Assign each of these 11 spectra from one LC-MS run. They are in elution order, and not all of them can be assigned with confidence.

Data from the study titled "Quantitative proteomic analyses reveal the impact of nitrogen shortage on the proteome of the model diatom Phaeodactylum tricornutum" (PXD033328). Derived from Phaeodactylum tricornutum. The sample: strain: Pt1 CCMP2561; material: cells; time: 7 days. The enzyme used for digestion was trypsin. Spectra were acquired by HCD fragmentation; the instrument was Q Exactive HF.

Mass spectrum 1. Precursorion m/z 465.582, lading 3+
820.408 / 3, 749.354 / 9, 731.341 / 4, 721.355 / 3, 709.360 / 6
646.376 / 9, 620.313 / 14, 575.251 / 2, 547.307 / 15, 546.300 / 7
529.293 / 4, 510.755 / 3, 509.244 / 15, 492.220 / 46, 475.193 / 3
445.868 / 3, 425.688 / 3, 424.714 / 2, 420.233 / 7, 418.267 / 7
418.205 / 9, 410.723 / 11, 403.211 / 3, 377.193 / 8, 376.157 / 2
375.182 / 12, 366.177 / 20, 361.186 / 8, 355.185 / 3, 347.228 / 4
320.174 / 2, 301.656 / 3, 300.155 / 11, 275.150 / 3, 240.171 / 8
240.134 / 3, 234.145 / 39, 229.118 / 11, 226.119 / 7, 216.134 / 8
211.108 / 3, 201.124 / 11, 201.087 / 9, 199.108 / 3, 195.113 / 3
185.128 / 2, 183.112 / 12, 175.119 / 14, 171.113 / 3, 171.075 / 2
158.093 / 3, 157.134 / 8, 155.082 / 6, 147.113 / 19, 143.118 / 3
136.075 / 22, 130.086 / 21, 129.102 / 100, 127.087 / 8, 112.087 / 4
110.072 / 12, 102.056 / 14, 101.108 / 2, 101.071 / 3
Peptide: RYGDKEVEAISK (confident, 99%)
Calculated monoisotopic mass: 1393.7201 Da
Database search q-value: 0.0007
From protein: Heat shock protein 70 (PTTT1_LOCUS3339, A0A8J9X113)
Assigned peaks:
  101.11 imm K
  102.06 imm E
  112.09 imm R-NH3
  129.10 y1-H2O
  130.09 y1-NH3
  136.08 imm Y
  147.11 y1
  157.13 int(AI-CO)
  185.13 int(AI)
  201.09 int(EA)
  201.12 y4-NH3^2
  211.11 int(EV-H2O)
  216.13 y2-H2O
  229.12 int(EV)
  234.15 y2
  300.16 int(VEA)
  301.66 b5-H2O^2
  320.17 b2
  347.23 y3
  366.18 b6-H2O^2
  375.18 b6^2
  377.19 b3
  418.27 y4
  424.71 b7^2
  475.19 b4-NH3
  492.22 b4
  529.29 y5-H2O
  547.31 y5
  620.31 b5
  646.38 y6
  731.34 b6-H2O
  749.35 b6

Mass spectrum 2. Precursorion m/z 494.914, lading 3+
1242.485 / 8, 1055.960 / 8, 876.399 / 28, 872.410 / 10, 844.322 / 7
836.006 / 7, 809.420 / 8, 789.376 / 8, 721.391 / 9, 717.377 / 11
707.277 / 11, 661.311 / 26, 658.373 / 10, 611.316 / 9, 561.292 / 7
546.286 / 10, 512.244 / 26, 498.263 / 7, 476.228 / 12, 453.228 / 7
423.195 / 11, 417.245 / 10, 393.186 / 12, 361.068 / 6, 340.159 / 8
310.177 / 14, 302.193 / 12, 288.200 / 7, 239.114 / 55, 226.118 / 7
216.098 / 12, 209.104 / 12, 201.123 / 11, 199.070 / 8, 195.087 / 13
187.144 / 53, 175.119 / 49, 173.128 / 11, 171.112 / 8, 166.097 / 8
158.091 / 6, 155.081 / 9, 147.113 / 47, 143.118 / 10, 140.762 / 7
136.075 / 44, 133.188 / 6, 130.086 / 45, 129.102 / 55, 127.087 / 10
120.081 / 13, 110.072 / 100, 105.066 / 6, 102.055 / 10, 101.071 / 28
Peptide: THTTAVSSQM[+15.9949]LYK (confident, 99%)
Calculated monoisotopic mass: 1481.7184 Da
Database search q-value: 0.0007
From protein: phenylalanine--tRNA ligase (PTTT1_LOCUS27615, A0A8J9S8V4)
Assigned peaks:
  101.07 imm Q
  110.07 imm H
  129.10 y1-H2O
  130.09 y1-NH3
  136.08 imm Y
  147.11 y1
  239.11 b2
  310.18 y2
  340.16 b3
  393.19 b8^2
  423.20 b4-H2O
  512.24 b5
  611.32 b6
  872.41 y7

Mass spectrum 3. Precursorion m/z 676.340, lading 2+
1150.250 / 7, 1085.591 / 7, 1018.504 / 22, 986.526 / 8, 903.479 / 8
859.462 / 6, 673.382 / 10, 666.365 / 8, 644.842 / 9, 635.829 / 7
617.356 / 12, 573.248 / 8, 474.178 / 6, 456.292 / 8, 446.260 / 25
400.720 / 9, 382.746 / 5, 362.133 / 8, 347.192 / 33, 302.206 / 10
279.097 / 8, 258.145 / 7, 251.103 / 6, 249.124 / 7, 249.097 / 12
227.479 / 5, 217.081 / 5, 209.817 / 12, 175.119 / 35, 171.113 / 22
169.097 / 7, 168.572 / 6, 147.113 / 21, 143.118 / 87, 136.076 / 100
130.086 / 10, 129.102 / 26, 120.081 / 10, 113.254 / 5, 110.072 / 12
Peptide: AVYDTEQVVAEK (confident, 99%)
Calculated monoisotopic mass: 1350.6667 Da
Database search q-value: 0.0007
From protein: Aminoacyl-transfer RNA synthetases class-II family profile domain-containing protein (PHATRDRAFT_44902, B7FW24)
Assigned peaks:
  129.10 y1-H2O
  130.09 y1-NH3
  136.08 imm Y
  143.12 a2
  147.11 y1
  171.11 b2
  217.08 int(DT)
  251.10 int(YD-CO)
  258.15 y2-H2O
  279.10 int(YD)
  347.19 y3
  446.26 y4
  673.38 y6
  903.48 y8
  1018.50 y9

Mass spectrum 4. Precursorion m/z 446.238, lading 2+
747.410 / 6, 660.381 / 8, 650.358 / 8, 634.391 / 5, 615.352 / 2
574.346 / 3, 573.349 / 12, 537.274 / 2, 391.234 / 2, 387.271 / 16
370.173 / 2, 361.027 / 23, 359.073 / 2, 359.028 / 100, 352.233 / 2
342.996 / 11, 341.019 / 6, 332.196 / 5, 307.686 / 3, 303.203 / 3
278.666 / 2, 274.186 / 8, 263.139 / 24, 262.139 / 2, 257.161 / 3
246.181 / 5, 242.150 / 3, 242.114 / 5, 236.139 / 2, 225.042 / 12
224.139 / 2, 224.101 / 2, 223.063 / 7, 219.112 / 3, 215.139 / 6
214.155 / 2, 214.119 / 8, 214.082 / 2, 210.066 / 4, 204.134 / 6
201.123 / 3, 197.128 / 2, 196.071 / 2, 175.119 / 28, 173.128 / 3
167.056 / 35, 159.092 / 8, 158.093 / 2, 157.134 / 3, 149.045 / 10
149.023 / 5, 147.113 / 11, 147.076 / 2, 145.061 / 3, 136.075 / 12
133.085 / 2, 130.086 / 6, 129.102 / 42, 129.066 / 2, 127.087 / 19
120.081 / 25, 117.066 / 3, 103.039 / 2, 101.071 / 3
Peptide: SSGSWVLR (leaning, 80%); or SGSSWVLR (doubtful, 5%)
Assigned peaks, assuming the first:
  147.08 a2
  158.09 y1-NH3
  159.09 imm W
  175.12 y1
  214.08 b3-H2O
  278.67 y4-NH3^2
  387.27 y3
  573.35 y4
  660.38 y5

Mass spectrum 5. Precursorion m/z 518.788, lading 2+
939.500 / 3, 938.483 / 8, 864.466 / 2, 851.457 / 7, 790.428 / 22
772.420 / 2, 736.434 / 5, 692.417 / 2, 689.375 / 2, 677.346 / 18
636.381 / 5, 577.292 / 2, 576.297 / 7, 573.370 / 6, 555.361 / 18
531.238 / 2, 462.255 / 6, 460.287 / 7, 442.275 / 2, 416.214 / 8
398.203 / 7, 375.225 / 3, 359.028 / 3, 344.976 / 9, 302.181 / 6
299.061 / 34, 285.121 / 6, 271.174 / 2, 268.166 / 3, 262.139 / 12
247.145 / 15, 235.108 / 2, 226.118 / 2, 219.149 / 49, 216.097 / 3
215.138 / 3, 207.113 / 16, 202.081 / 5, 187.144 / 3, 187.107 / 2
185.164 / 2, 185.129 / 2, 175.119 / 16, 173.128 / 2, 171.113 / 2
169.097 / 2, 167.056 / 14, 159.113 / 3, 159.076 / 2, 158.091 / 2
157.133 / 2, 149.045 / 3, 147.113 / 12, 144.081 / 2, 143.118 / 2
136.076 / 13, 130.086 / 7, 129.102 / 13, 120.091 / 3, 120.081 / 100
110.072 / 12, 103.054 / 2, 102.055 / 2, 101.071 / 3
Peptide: FVITNSLDK (confident, 99%)
Calculated monoisotopic mass: 1035.5601 Da
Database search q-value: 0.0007
From protein: Uncharacterized protein (PTTT1_LOCUS48414, A0A8J9SW48)
Assigned peaks:
  120.08 imm F
  129.10 y1-H2O
  130.09 y1-NH3
  147.11 y1
  187.14 int(IT-CO)
  202.08 int(NS)
  215.14 int(IT)
  216.10 int(TN)
  219.15 a2
  247.15 b2
  262.14 y2
  375.23 y3
  416.21 int(ITNS)
  462.26 y4
  576.30 y5
  677.35 y6
  772.42 y7-H2O
  790.43 y7

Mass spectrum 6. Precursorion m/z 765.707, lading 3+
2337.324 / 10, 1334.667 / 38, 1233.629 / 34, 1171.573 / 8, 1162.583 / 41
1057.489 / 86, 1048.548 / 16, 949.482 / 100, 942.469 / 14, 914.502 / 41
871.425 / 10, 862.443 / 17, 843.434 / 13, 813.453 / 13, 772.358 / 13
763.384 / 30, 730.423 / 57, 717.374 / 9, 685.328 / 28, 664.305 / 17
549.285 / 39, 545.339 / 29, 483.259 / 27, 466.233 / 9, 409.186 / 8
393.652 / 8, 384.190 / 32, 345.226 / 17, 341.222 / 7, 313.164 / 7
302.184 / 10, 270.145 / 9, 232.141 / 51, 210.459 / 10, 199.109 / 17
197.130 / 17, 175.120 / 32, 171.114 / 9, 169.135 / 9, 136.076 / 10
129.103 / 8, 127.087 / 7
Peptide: IRDGQDSVADLM[+15.9949]TM[+15.9949]GQSLIGR (confident, 99%)
Calculated monoisotopic mass: 2294.0995 Da
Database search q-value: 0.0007
From protein: urease (PHATRDRAFT_29702, B7G7W5)
Assigned peaks:
  127.09 b2-NH3^2
  175.12 y1
  232.14 y2
  345.23 y3
  545.34 y5
  685.33 b6
  730.42 y7
  772.36 b7
  843.43 a8
  871.43 b8
  914.50 y9-CH4SO
  942.47 b9
  1057.49 b10
Apparently also in the isolation window: VPTANVSVVDLTC[+57.0215]R/2 at m/z 765.90, with b2 197.13, b5 483.26, y4 549.29, y5 664.31, y6 763.38, y7 862.44, y8 949.48, y9 1048.55, y10 1162.58, y11 1233.63

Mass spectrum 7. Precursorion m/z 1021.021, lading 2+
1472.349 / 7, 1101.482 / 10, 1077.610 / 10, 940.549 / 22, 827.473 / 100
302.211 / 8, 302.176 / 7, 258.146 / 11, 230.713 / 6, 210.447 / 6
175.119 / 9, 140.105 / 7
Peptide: SGLLYDEGEHIPGSAAVVAR (fairly confident, 90%)
Calculated monoisotopic mass: 2040.0276 Da
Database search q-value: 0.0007
From protein: Peptidase M16C associated domain-containing protein (PHATRDRAFT_232, B7FSD7)
Assigned peaks:
  175.12 y1
  258.15 b3
  827.47 y9
  940.55 y10
  1077.61 y11
  1101.48 b10

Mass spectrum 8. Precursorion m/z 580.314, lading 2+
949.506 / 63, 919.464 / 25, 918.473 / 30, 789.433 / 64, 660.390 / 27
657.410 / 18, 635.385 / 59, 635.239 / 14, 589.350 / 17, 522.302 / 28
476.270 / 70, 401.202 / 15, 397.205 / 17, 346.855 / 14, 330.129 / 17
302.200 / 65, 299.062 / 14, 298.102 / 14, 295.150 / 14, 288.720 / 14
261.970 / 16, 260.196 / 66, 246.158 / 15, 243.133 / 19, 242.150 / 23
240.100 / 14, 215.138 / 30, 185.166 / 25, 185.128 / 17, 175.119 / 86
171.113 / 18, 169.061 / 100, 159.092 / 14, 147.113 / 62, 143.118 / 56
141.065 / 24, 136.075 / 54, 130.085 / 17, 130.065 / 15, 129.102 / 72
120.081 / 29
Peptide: AGIEEAITDLK (confident, 99%)
Calculated monoisotopic mass: 1158.6132 Da
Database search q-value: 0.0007
From protein: Histone linker H1 (H1, B7FX66)
Assigned peaks:
  129.10 y1-H2O
  130.09 y1-NH3
  147.11 y1
  242.15 b3
  260.20 y2
  330.13 int(EEA)
  401.20 int(AITD)
  476.27 y4
  589.35 y5
  660.39 y6
  789.43 y7
  918.47 y8

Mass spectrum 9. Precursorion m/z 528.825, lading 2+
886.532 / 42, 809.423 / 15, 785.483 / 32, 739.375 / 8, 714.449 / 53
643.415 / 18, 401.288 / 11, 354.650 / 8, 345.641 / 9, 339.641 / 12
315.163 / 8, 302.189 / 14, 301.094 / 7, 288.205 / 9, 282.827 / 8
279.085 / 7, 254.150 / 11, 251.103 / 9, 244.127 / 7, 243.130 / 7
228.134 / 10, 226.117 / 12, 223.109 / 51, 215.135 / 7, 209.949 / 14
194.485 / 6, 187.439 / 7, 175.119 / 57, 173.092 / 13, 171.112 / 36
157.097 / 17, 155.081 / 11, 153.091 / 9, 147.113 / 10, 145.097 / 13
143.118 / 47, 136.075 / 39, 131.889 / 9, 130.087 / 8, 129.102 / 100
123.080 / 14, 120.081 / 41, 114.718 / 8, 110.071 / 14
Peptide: VATAALEILR (confident, 99%)
Calculated monoisotopic mass: 1055.6339 Da
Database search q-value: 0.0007
From protein: Ornithine aminotransferase (PTTT1_LOCUS13714, A0A8J9SIF5)
Assigned peaks:
  143.12 a2
  171.11 b2
  175.12 y1
  226.12 int(ATA-H2O)
  244.13 int(ATA)
  254.15 b3-H2O
  288.21 y2
  401.29 y3
  643.42 y5
  714.45 y6
  785.48 y7
  886.53 y8

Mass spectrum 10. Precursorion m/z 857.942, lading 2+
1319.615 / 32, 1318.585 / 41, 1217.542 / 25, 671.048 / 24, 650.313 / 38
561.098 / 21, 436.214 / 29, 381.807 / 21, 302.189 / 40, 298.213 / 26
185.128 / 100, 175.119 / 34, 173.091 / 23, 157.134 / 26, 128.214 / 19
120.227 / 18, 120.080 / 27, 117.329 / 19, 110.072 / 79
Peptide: ALLVTGAFAYEQFER (fairly confident, 90%)
Calculated monoisotopic mass: 1713.8726 Da
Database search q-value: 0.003
From protein: NmrA-like domain-containing protein (PTTT1_LOCUS7629, A0A8J9S3J2)
Assigned peaks:
  120.08 imm F
  157.13 a2
  175.12 y1
  185.13 b2
  298.21 b3
  1217.54 y10
  1318.59 y11

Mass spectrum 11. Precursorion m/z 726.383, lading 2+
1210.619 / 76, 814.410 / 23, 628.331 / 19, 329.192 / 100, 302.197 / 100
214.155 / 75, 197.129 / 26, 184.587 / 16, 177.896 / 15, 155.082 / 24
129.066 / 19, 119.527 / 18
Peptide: QIPGLEWLADGPR (fairly confident, 90%)
Calculated monoisotopic mass: 1450.7569 Da
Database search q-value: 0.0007
From protein: Arginase (PTTT1_LOCUS21982, A0A8J9S5Z0)
Assigned peaks:
  155.08 int(PG)
  214.16 a2
  329.19 y3
  628.33 y6
  814.41 y7
  1210.62 y11